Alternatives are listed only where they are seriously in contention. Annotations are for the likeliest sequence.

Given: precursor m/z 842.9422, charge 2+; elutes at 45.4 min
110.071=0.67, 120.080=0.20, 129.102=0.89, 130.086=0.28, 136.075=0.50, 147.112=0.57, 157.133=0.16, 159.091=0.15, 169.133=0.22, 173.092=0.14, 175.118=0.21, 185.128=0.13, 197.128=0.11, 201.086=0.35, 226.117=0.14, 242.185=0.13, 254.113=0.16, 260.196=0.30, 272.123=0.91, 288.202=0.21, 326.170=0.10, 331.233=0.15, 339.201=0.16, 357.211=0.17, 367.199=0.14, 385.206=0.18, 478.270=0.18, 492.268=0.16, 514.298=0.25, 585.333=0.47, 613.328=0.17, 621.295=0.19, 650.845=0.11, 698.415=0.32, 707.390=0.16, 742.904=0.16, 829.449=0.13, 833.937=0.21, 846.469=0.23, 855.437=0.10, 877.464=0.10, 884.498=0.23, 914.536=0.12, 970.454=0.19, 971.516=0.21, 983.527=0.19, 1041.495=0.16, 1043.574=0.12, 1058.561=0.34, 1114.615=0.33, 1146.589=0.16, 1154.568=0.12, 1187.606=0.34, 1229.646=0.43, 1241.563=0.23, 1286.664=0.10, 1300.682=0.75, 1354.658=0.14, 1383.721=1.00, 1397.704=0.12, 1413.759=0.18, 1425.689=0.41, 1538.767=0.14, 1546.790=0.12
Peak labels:
- 129.102: y1-H2O
- 130.086: y1-NH3
- 147.112: y1
- 157.133: internal-AI-CO
- 173.092: a2
- 185.128: internal-AI
- 201.086: b2
- 242.185: y2-H2O
- 254.113: b3-H2O
- 260.196: y2
- 272.123: b3
- 331.233: y3
- 357.211: a4
- 367.199: b4-H2O
- 385.206: b4
- 621.295: b12^2
- 650.845: y12^2
- 707.390: y13^2
- 742.904: y14^2
- 833.937: p-H2O^2
- 914.536: y8
- 1043.574: y9
- 1114.615: y10
- 1229.646: y11
- 1241.563: b12
- 1300.682: y12
- 1354.658: b13
- 1397.704: a14
- 1413.759: y13
- 1425.689: b14
- 1538.767: b15
Rank 1: EAAIADAEQRGELAIK
Certainty: 0.99
Mods: none
Molecular formula: C71H121N21O26
Calculated monoisotopic mass: 1683.8792 Da
Mass error: -5.5 ppm
Cleavages seen: 11 of 15
Observed mass: 1683.870 Da
Peptide ends: one end was not made by the enzyme
Residues the ladder does not order: E1-A2, Q9-E12

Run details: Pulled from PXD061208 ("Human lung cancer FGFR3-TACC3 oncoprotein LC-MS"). The sample under study is from Homo sapiens. Sample details: strain: A549; material: cell lysate immunoprecipitate; genotype: FGFR3 overexpression; extract: anti-FLAG immunoprecipitation. Enzyme: trypsin. The spectra come from Orbitrap Exploris 480, and fragmentation was by HCD.